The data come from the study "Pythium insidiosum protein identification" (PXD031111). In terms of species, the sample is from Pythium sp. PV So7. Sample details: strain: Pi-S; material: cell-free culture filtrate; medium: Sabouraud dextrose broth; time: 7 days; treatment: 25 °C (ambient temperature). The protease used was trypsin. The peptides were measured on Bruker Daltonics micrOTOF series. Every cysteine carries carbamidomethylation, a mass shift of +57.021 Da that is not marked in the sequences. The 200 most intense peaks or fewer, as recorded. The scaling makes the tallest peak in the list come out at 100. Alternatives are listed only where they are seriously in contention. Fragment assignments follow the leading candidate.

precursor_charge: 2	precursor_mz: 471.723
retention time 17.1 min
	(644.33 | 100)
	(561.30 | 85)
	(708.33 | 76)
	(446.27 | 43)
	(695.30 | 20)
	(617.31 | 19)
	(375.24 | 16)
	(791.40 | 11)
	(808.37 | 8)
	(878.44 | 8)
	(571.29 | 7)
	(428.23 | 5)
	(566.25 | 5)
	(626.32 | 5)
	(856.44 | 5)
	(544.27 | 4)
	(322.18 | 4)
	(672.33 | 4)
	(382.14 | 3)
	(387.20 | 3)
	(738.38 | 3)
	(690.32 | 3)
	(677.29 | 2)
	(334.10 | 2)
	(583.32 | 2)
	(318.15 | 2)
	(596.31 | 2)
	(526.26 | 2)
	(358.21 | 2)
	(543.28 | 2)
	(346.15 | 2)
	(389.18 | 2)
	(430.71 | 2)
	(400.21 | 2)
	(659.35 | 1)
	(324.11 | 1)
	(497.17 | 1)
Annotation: 375.24 y3 | 446.27 y4 | 561.30 y5 | 708.33 y6 | 382.14 b3 | 497.17 b4 | 358.21 y3-NH3 | 544.27 y5-NH3 | 644.33 y6-CH4SO | 690.32 y6-H2O | 791.40 y7-CH4SO | 318.15 b3-CH4SO | 334.10 int M[Oxidation]DA
Call: SFM[Oxidation]DALSR - probable, 95%
Modified residues: oxidation on M3
Calculated mass: 941.4277 Da
Share of listed intensity explained: 75%
Bonds covered: 4 of 7
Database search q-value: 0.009
Precursor neutral mass: 941.431 Da
Residues whose order the peaks leave open: S1-F2, L6-R8